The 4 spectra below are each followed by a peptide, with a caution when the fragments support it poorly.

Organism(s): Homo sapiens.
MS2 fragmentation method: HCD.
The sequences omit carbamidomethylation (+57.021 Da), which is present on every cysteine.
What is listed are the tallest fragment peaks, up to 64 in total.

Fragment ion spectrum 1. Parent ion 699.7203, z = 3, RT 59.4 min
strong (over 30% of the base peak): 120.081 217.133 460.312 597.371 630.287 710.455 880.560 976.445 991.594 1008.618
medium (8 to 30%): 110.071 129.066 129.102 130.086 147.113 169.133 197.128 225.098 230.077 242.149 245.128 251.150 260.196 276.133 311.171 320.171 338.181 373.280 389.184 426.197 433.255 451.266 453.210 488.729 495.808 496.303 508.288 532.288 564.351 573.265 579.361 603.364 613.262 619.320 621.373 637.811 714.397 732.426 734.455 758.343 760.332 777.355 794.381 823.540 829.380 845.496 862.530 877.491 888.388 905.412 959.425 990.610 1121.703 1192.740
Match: PFVNDGFQALQGIIHSILK
Probability correct: 40%
Alternative assignments: FPVNDGFQALQGIIHSILK (35%); none of these (25%)
What each peak is for the first candidate:
H immonium 110.071
F immonium 120.081
y(1)-H2O 129.102
y(1)-NH3 130.086
y(1) 147.113
a(2) 217.133
internal HS 225.098
internal ND 230.077
internal LQ 242.149
b(2) 245.128
internal IH 251.150
y(2) 260.196
internal FQ 276.133
internal IHS-H2O 320.171
internal IHS 338.181
y(3) 373.280
internal IIHS 451.266
y(4) 460.312
y(9)-H2O++ 495.808
y(9)-NH3++ 496.303
b(5) 573.265
y(5)-H2O 579.361
y(5) 597.371
b(6)-NH3 613.262
b(6) 630.287
y(6) 710.455
b(7)-NH3 760.332
b(7) 777.355
y(7) 823.540
y(8) 880.560
b(8)-NH3 888.388
b(8) 905.412
b(9)-NH3 959.425
b(9) 976.445
y(9)-H2O 990.610
y(9)-NH3 991.594
y(9) 1008.618
y(10) 1121.703
y(11) 1192.740

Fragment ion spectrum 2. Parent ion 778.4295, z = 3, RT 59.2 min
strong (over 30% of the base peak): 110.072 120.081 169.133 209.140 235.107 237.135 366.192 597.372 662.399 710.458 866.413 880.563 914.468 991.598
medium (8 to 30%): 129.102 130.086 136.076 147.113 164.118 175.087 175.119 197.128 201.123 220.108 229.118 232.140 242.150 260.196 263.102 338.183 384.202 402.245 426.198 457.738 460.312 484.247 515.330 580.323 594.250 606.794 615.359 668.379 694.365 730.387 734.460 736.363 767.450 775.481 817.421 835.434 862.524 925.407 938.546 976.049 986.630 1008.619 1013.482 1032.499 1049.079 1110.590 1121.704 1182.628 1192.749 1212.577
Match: HVFPVNDGFQALQGIIHSILK
Probability correct: 99%
Calculated monoisotopic mass: 2332.2692 Da; Matched intensity: 63%; Protein's organism: Homo sapiens
What each peak is:
H immonium 110.072
F immonium 120.081
y(1)-H2O 129.102
y(1)-NH3 130.086
y(1) 147.113
internal PV-CO 169.133
internal PV 197.128
internal SI 201.123
a(2) 209.140
b(2) 237.135
internal LQ 242.150
y(2) 260.196
internal IHS 338.183
b(3)-H2O 366.192
b(3) 384.202
internal PVND 426.198
y(4) 460.312
b(5) 580.323
y(5) 597.372
b(11)++ 606.794
b(6) 694.365
y(6) 710.458
b(8) 866.413
y(8) 880.563
y(9)-NH3 991.598
y(9) 1008.619
b(9) 1013.482
y(19)++ 1049.079
y(10) 1121.704
y(11) 1192.749
b(11) 1212.577

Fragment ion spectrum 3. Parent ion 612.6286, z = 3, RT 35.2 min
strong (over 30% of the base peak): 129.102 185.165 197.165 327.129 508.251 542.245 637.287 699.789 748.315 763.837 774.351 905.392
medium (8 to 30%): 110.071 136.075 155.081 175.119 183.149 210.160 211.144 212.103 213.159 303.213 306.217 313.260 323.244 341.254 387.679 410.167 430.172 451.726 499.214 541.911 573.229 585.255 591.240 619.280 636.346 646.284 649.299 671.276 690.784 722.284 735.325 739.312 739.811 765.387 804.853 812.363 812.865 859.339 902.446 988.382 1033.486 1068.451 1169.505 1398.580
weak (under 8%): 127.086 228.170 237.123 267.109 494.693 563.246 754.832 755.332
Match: KVLPGGDTYMHEGFER
Probability correct: 99%
Calculated monoisotopic mass: 1834.8672 Da; Matched intensity: 64%; Protein's organism: Homo sapiens
What each peak is:
H immonium 110.071
internal PG-CO 127.086
Y immonium 136.075
internal PG 155.081
y(1) 175.119
internal VL-CO 185.165
b(2)-H2O 210.160
b(2)-NH3 211.144
internal PGG 212.103
internal VL 213.159
b(2) 228.170
internal HE 267.109
a(3) 313.260
b(3)-H2O 323.244
internal PGGD 327.129
b(3) 341.254
y(6)++ 387.679
y(13)+++ 499.214
y(4) 508.251
y(9)++ 585.255
internal PGGDTY 591.240
y(5)-H2O 619.280
y(5) 637.287
y(11)++ 671.276
y(12)-H2O++ 690.784
y(12)++ 699.789
y(13)-H2O++ 739.312
y(13)-H2O++ 13C 739.811
y(13)++ 748.315
y(6) 774.351
y(14)++ 804.853
y(7) 905.392
y(8) 1068.451
y(9) 1169.505
y(12) 1398.580

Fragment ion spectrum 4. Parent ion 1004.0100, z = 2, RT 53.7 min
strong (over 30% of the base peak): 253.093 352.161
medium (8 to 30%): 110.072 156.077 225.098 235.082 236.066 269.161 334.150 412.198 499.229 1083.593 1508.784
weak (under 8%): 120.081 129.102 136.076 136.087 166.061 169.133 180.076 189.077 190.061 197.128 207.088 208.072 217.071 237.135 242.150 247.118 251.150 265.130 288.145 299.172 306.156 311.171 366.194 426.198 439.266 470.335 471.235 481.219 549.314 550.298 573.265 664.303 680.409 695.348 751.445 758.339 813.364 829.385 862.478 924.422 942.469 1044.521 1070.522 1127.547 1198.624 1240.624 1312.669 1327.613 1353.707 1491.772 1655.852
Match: DHVFPVNDGFQALQGIIH
Probability correct: 99%
Calculated monoisotopic mass: 2006.0010 Da; Matched intensity: 83%; Protein's organism: Homo sapiens
What each peak is:
H immonium 110.072
F immonium 120.081
y(1) 156.077
internal PV-CO 169.133
internal PV 197.128
a(2) 225.098
b(2)-H2O 235.082
internal HV 237.135
internal LQ 242.150
y(2)-H2O 251.150
b(2) 253.093
y(2) 269.161
internal LQG 299.172
internal PVN 311.171
b(3)-H2O 334.150
b(3) 352.161
internal PVND 426.198
y(4) 439.266
a(4) 471.235
b(4)-H2O 481.219
b(4) 499.229
y(5)-NH3 550.298
b(12)++ 664.303
y(6) 680.409
b(6) 695.348
y(7) 751.445
y(8)-NH3 862.478
b(8) 924.422
y(10) 1083.593
y(11) 1198.624
y(12) 1312.669
b(12) 1327.613
y(14) 1508.784
y(15) 1655.852